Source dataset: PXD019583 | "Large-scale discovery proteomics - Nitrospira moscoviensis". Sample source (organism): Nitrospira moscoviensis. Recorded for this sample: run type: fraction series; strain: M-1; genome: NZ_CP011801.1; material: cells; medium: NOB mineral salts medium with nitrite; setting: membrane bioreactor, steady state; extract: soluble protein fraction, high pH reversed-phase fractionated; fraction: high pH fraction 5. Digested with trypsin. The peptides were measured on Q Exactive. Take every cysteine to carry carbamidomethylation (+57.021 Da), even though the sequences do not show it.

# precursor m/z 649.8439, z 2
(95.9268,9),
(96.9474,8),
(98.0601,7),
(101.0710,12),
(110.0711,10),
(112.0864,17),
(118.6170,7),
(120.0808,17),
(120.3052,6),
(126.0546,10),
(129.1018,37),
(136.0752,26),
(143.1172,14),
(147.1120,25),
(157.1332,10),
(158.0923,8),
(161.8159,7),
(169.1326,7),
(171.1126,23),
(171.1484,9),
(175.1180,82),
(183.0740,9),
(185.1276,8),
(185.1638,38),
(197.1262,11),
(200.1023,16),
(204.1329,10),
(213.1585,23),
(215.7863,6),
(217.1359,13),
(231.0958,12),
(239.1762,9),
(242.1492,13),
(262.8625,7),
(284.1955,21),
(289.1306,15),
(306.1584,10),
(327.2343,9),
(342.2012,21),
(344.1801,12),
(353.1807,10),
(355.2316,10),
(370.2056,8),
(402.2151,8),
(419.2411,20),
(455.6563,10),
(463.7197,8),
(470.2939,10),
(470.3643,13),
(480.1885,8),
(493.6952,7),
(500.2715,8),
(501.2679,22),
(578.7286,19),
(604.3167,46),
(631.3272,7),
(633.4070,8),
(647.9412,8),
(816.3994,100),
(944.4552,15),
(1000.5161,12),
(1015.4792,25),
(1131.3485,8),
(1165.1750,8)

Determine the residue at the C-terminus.
Arginine (R)

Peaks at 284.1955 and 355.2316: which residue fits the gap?
A gap of 71.0361 fits alanine (A), residue mass 71.0371.

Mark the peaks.
- 175.1180: y1+
- 306.1584: y2+
- 419.2411: y3+
- 604.3167: y5+
- 816.3994: y7+
- 944.4552: y8+
- 171.1126: b2+
- 284.1955: b3+
- 355.2316: b4+
- 158.0923: y1-NH3+
- 289.1306: y2-NH3+
- 402.2151: y3-NH3+
- 143.1172: a2+
- 327.2343: a4+
- 242.1492: internal-GIA
- 370.2056: internal-GIAQ
- 101.0710: imm(Q)
- 112.0864: imm(R-NH3)

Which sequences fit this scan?
LGIAQPDANLMR (confidence 99%)

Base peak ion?
Identity of m/z 816.3994: y7+ - the last 7 residues (PDANLMR), charge 1+.